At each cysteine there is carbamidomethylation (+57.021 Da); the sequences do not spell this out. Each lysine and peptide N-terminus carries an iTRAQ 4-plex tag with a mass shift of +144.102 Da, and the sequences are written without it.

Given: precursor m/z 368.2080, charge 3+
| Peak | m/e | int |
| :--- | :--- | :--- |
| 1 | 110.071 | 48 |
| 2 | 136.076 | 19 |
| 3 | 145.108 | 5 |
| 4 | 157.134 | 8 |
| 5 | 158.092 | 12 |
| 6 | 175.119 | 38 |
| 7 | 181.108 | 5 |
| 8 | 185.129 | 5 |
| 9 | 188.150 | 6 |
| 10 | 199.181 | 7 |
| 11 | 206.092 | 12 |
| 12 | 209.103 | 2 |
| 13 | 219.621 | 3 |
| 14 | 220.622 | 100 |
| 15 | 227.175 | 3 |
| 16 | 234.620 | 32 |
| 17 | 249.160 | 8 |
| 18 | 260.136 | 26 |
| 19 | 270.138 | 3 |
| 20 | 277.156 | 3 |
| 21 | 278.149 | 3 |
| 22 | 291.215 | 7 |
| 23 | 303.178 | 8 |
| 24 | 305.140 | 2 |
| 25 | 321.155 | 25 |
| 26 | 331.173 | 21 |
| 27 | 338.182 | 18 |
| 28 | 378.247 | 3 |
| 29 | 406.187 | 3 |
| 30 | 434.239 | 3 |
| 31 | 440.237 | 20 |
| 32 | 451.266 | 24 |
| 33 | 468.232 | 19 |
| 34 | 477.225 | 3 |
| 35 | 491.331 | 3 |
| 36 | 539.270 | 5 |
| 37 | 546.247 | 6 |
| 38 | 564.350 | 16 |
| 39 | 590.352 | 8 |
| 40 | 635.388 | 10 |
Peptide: DAHALIYR
Posterior probability: 0.99
Other candidates: none close
Mods: only the fixed ones | Formula: C47[13C]3H79N14[15N]O13 | Calculated mass: 1101.6053 Da | Error: -2.8 ppm | Share of listed intensity explained: 71% | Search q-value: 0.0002 | Protein: Large ribosomal subunit protein mL39 (Mrpl39, Q9JKF7) | Position in protein: 202-209 | Measured neutral mass: 1101.602 Da
Peak identities:
mz,ion
175.119,y1
338.182,y2
451.266,y3
564.350,y4
635.388,y5
260.136,b1
331.173,b2
468.232,b3
234.620,b3(2+)
539.270,b4
270.138,b4(2+)
158.092,y1-NH3
321.155,y2-NH3
434.239,y3-NH3
303.178,a2
440.237,a3
157.134,int. AL-CO
181.108,int. AH-CO
185.129,int. AL
199.181,int. LI-CO
209.103,int. AH
227.175,int. LI
249.160,int. IY-CO
277.156,int. IY
110.071,immonium H
136.076,immonium Y
145.108,cleaved tag

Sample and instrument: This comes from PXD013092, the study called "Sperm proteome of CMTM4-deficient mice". The sample was sourced from Mus musculus. Sample details: material: sperm; itraq mix: Cmtm4 knockout and wild type. The peptides come from proteins digested with trypsin. Spectra were acquired on Q Exactive.